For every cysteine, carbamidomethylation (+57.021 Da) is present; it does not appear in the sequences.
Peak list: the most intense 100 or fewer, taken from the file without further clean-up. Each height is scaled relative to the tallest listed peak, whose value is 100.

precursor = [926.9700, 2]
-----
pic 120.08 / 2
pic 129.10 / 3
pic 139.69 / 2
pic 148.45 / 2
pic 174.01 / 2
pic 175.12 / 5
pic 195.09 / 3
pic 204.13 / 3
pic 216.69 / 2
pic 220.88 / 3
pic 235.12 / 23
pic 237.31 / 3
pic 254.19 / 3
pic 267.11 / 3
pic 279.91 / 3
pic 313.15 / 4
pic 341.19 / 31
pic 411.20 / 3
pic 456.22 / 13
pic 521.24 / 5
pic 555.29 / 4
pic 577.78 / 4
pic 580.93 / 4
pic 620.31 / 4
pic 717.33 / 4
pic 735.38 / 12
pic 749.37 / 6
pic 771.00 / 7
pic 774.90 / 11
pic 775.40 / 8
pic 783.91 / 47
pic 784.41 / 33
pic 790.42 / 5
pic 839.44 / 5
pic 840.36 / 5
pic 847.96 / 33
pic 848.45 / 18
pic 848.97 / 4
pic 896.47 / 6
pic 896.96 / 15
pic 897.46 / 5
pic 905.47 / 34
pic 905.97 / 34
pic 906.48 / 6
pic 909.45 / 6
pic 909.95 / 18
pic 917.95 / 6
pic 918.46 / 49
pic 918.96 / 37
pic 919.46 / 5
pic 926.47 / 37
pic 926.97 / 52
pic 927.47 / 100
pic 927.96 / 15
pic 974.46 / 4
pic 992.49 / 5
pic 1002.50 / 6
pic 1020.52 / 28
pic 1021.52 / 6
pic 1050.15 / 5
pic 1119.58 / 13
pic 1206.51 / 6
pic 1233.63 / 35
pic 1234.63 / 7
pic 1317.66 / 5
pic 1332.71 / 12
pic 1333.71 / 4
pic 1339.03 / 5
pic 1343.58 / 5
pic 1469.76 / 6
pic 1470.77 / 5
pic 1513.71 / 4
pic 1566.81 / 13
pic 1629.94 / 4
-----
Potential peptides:
- [Carbamyl]-DKPHVNVGTIGHVDHGK - high
Molecular formula: C79H125N27O25
Theoretical neutral mass: 1851.9340 Da
Species: Homo sapiens
Neutral mass: 1851.925 Da
Order not shown by the fragments: G8-I10, G11-H12, G16-K17
Peak labels: 204.13 (y2); 341.19 (y3); 456.22 (y4); 555.29 (y5); 749.37 (y7); 1020.52 (y10); 1119.58 (y11); 1233.63 (y12); 1332.71 (y13); 1469.76 (y14); 735.38 (y14^2+); 1566.81 (y15); 783.91 (y15^2+); 847.96 (y16^2+); 521.24 (b4); 620.31 (b5); 129.10 (y1-H2O); 1002.50 (y10-H2O); 774.90 (y15-H2O^2+); 839.44 (y16-NH3^2+); 717.33 (b6-NH3); 974.46 (b9-NH3); 918.46 (precursor-NH3^2+); 926.97 (precursor^2+); 195.09 (int. GH); 235.12 (int. PH); 775.40 (y15-H2O^2+ 13C); 784.41 (y15^2+ 13C); 848.45 (y16^2+ 13C); 918.96 (precursor-NH3^2+ 13C); 919.46 (precursor-NH3^2+ 13C2); 927.47 (precursor^2+ 13C); 1021.52 (y10 13C); 1234.63 (y12 13C); 1333.71 (y13 13C); 1470.77 (y14 13C)

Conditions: Source species: Homo sapiens. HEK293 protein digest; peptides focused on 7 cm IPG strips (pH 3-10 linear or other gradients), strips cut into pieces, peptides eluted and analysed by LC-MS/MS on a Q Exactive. Experimental condition: run type: fraction series; strain: HEK293; material: cells; dose: 250 µg peptide; fraction: 06. Digestion protease: trypsin. Note that fragmentation was by HCD.